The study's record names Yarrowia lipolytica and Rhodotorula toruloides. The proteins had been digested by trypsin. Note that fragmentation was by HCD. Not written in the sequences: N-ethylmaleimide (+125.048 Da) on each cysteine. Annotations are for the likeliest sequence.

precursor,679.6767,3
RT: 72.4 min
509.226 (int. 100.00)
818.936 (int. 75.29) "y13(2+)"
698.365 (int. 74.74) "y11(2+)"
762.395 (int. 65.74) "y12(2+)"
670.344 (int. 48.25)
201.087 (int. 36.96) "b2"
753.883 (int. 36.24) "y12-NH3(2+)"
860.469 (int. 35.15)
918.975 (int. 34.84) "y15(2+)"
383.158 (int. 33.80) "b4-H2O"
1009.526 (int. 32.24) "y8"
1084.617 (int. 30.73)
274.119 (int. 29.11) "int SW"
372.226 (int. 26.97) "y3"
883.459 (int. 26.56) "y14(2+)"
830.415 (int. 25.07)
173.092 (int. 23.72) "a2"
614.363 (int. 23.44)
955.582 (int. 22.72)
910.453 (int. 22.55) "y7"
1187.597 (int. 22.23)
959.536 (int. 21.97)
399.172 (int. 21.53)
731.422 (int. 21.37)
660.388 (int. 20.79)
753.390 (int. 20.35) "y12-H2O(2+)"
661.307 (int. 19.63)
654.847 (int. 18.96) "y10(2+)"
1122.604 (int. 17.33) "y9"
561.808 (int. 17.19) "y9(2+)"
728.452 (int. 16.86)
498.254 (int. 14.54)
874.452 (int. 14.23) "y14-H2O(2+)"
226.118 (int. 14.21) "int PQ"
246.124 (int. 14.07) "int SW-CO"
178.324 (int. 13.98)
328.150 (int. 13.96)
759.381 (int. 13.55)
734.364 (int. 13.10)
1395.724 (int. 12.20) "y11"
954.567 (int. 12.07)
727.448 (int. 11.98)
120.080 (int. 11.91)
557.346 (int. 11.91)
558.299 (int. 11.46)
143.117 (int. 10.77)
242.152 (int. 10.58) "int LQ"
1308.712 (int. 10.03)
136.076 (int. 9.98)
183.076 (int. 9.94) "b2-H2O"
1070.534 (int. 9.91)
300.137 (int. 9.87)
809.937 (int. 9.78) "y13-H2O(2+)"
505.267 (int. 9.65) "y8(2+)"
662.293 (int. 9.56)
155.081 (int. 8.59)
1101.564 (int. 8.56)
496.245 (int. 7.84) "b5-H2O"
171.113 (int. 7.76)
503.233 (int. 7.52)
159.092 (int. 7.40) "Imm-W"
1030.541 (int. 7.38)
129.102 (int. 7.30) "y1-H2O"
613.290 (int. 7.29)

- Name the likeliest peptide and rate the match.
  - EAAELQSWIVNTHWPQK (99%)

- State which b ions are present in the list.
  b2.

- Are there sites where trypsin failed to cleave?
  Count: 0.

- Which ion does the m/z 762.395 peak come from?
  m/z 762.395 is assigned as y12(2+), that is, the last 12 residues (QSWIVNTHWPQK), charge 2+.

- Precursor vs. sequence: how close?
  Referenced to the computed m/z of 679.6778, the error is -1.6 ppm.